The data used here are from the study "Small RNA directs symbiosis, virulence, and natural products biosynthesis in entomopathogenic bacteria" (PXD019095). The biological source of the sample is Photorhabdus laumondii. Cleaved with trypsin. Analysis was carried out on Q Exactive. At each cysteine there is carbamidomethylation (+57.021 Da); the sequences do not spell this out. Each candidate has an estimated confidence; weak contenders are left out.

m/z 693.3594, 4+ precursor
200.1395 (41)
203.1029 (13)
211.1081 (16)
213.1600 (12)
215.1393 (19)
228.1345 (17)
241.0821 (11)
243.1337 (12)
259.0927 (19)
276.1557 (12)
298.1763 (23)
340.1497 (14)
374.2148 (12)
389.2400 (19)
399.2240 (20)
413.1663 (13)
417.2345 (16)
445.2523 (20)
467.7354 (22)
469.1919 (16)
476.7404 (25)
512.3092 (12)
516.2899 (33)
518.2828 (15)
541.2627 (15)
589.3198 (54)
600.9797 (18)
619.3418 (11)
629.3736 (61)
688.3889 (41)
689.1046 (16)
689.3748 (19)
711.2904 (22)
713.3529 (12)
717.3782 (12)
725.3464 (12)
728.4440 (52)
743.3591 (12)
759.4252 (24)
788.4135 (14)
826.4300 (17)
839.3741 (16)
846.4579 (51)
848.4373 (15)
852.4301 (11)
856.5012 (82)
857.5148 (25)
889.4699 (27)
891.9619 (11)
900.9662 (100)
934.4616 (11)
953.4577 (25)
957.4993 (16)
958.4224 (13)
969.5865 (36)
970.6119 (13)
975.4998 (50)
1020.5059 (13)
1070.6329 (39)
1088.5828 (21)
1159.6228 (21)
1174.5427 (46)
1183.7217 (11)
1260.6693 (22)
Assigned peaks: y2 (276.1557); y3 (389.2400); y4 (518.2828); y5 (589.3198); y6 (688.3889); y7 (759.4252); y8 (846.4579); y9 (975.4998); y10 (1088.5828); y11 (1159.6228); y12 (1260.6693); y17++ (900.9662); y17+++ (600.9797); y18++ (957.4993); y24+++ (848.4373); b2 (228.1345); y17-H2O++ (891.9619); b2-NH3 (211.1081); b3-NH3 (340.1497); b4-NH3 (469.1919); b7-H2O (711.2904); b9-NH3 (953.4577); b9-H2O++ (476.7404); a2 (200.1395); precursor-NH3++++ (689.1046); internal IE-CO (215.1393); internal EE-H2O (241.0821); internal IE (243.1337); internal EE (259.0927); internal PAED (413.1663); internal PAEDK (541.2627)
Proposed peptides:
  QVEEAGDKLPAEDKTAIESAVAELEK - 99%
Modified residues: none
Formula: C118H196N30O46
Theoretical neutral mass: 2769.3920 Da
Matched intensity: 51%
Cleavages seen: 14 of 25
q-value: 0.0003
From protein: Chaperone protein DnaK (dnaK, Q7N8Y4)